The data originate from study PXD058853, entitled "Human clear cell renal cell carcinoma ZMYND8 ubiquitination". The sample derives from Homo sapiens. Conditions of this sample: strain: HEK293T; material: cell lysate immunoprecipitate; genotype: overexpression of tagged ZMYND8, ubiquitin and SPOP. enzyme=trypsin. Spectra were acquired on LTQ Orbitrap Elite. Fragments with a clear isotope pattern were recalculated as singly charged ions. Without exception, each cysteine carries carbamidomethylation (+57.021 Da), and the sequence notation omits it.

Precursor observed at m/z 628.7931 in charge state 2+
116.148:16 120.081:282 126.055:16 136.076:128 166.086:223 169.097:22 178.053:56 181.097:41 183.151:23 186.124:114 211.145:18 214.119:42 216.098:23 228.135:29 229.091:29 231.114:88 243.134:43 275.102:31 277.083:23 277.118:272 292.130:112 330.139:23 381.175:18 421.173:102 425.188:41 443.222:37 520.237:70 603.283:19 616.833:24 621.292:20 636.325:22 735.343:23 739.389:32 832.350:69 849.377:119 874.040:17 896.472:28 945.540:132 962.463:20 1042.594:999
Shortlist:
- YQEVTNNLEF (very strong, 99%)
Calculated mass: 1255.5721 Da
Mass error: -0.3 ppm
Explained intensity: 47%
Protein: Caprin-1 (CAPRIN1, Q14444)
Position in protein: 99-108
Order not shown by the fragments: Y1-Q2
Interpreted peaks: 166.086 -> y1 +F | 292.130 -> b2 +YQ | 421.173 -> b3 +E | 520.237 -> b4 +V | 621.292 -> b5 +T | 735.343 -> b6 +N | 849.377 -> b7 +N | 962.463 -> b8 +L | 277.118 -> y2-H2O | 275.102 -> b2-NH3 | 603.283 -> b5-H2O | 832.350 -> b7-NH3 | 216.098 -> int(TN) | 228.135 -> int(NL) | 243.134 -> int(LE) | 330.139 -> int(TNN) | 120.081 -> immonium F | 136.076 -> immonium Y